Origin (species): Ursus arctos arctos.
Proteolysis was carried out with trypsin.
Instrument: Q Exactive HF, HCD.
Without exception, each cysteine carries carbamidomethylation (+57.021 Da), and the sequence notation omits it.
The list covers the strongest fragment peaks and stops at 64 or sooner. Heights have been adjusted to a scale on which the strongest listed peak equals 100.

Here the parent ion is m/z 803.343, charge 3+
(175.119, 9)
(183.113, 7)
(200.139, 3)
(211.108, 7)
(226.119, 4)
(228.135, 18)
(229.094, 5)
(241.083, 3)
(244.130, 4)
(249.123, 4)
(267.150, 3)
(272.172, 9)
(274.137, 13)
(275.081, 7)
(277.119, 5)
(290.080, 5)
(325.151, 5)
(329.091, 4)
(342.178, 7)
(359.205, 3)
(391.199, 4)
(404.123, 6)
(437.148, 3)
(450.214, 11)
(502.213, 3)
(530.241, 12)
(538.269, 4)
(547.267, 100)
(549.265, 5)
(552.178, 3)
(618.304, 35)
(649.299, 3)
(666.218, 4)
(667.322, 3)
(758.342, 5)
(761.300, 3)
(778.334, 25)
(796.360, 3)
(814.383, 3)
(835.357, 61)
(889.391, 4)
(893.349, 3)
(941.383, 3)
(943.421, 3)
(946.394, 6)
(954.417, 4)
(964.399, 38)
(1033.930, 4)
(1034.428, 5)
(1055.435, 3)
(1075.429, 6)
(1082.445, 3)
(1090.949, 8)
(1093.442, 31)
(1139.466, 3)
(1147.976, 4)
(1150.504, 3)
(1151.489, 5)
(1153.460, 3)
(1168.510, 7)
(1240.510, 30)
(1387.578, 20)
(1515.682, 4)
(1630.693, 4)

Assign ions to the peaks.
{"175.119": "y1 +R", "450.214": "y4 +GSM", "547.267": "y5 +P", "274.137": "y5^2", "618.304": "y6 +A", "835.357": "y8 +GC", "964.399": "y9 +E", "1093.442": "y10 +E", "1240.510": "y11 +F", "1387.578": "y12 +F", "1515.682": "y13 +K", "758.342": "y13^2", "889.391": "y15^2 +FD", "1033.930": "y17^2 +CE", "1090.949": "y18^2 +N", "1147.976": "y19^2 +N", "228.135": "b2 +IN", "342.178": "b3 +N", "502.213": "b4 +C", "893.349": "b7 +EFD", "1168.510": "b9 +KF", "1630.693": "b13", "530.241": "y5-NH3", "946.394": "y9-H2O", "1075.429": "y10-H2O", "1139.466": "y19-NH3^2", "211.108": "b2-NH3", "325.151": "b3-NH3", "761.300": "b6-NH3", "1150.504": "b9-H2O", "1151.489": "b9-NH3", "200.139": "a2", "226.119": "internal APG", "229.094": "internal NN", "244.130": "internal DK", "249.123": "internal EF-CO", "275.081": "internal NC", "277.119": "internal EF", "290.080": "internal CE", "391.199": "internal FDK", "404.123": "internal NCE", "437.148": "internal CEF", "538.269": "internal FDKF", "552.178": "internal CEFD", "1034.428": "y17^2 iso1"}

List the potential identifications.
* INNCEFDKFFEEGCAPGSMR (near certain)